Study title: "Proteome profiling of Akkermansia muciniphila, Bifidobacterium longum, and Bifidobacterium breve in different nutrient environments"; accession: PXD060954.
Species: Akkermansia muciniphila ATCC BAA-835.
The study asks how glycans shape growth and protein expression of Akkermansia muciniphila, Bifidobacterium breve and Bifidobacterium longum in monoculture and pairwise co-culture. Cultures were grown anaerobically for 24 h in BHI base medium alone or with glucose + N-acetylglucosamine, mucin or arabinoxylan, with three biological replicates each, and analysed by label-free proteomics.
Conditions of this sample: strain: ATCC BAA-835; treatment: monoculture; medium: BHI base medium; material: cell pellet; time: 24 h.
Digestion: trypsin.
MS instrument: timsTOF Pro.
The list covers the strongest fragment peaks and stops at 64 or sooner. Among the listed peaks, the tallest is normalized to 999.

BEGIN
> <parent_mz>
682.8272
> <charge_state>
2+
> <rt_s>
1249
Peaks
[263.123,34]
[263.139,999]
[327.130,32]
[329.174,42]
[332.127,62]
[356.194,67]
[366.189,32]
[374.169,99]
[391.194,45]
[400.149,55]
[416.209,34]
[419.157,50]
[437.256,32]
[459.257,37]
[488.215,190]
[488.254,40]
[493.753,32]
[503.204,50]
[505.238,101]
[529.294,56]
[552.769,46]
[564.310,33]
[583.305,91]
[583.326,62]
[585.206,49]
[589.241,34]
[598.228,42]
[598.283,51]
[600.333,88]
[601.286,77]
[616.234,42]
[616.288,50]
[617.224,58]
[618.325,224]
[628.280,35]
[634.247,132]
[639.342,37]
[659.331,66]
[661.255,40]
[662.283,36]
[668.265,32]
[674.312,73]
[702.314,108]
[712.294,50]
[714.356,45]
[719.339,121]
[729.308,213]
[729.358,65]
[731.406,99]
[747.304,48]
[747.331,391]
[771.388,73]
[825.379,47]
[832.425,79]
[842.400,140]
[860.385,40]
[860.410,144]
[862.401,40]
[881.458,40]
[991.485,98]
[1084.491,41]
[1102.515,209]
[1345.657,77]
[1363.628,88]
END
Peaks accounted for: 263.139: y(2), 332.127: b(3), 356.194: internal IGGQ, 374.169: y(3)-17, 391.194: y(3), 416.209: internal STNL, 419.157: b(4), 488.215: y(5)-17, 505.238: y(5), 616.234: b(6)-18, 617.224: b(6)-17, 618.325: y(6), 634.247: b(6), 674.312: precursor-17^2, 719.339: a(7), 731.406: y(7), 747.331: b(7), 832.425: a(8), 842.400: b(8)-18, 860.410: b(8), 1102.515: b(11)
Candidate sequences:
1. MEASTNLIGGQPF (0.99)
Calculated mass: 1363.6442 Da; Bonds covered: 7 of 12; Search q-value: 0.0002; From protein: Tryptophanase (Amuc_1995, B2UP35); Taxon: Akkermansia muciniphila; Neutral mass: 1363.640 Da